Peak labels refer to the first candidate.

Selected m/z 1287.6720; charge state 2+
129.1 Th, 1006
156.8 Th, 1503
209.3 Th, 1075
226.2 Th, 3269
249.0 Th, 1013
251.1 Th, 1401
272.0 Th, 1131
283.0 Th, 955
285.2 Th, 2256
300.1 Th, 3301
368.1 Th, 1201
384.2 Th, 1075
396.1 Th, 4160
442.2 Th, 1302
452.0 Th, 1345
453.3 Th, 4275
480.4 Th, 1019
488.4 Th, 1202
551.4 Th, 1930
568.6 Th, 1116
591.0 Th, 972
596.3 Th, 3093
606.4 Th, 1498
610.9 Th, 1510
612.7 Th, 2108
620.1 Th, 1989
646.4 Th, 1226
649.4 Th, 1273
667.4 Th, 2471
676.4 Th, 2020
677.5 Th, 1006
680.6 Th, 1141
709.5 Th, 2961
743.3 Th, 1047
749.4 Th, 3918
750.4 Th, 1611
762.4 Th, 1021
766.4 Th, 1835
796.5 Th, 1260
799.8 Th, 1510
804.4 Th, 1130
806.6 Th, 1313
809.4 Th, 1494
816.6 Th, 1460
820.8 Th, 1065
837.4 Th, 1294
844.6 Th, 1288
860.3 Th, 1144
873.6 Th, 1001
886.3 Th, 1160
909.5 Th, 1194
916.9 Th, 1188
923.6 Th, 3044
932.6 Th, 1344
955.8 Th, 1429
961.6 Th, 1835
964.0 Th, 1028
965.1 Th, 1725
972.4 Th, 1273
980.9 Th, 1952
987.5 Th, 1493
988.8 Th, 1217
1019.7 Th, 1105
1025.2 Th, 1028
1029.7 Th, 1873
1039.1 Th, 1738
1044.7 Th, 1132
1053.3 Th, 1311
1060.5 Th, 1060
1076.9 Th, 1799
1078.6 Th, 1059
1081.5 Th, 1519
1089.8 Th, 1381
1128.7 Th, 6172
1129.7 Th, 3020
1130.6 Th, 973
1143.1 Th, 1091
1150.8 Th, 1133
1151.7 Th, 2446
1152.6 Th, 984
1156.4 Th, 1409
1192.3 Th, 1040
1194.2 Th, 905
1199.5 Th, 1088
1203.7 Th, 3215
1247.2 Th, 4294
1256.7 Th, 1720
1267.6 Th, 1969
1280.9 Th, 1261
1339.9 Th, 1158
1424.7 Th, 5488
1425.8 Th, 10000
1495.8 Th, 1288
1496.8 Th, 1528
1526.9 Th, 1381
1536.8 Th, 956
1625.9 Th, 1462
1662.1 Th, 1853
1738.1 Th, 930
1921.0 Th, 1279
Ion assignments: y4+ = 480.4; y5+ +A = 551.4; y7+ +PT = 749.4; y11+ = 1128.7; y12+ +A = 1199.5; y13+ +G = 1256.7; y15+ +PA = 1424.7; y16+ +A = 1495.8; y18+ +LE = 1738.1; b4+ = 396.1; b5+ +G = 453.3; b8+ +IAE = 766.4; b9+ +A = 837.4; b12+ +LEA = 1150.8; y20-NH3+ = 1921.0; b10-H2O+ = 932.6; b17-NH3+ = 1526.9; a9+ = 809.4; y7+ isotope = 750.4; y11+ isotope = 1129.7
Proposed peptide: GLPQGIAEALEAPAGAPAPNPTAASFR (fairly high, 90%)
Modified residues: none
Elemental formula: C114H180N32O36
Calculated mass: 2573.3238 Da
Mass error: +2.2 ppm
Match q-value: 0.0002
Protein's organism: Methylorubrum extorquens
Precursor neutral mass: 2573.329 Da

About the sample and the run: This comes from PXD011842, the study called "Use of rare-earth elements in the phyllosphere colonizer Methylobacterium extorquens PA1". Organism: Methylorubrum extorquens PA1. Experimental condition: strain: PA1; material: bacterial cells; setting: in planta (Arabidopsis thaliana phyllosphere). The proteins underwent trypsin digestion. For these measurements the instrument was Orbitrap Fusion and fragmentation was done by HCD. The fragment scans are low resolution (about ±0.5 m/z).